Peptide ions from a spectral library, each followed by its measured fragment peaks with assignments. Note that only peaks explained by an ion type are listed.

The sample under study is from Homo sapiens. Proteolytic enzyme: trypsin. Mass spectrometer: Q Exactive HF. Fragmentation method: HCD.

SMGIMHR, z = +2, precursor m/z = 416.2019
158.092 14 y1-NH3
175.119 84 y1
191.085 56 a2
219.080 14 b2
276.102 13 b3
295.152 9 y2-NH3
312.178 11 y2
443.218 33 y3
556.302 9 y4
613.324 100 y5
Assignment confidence: 98%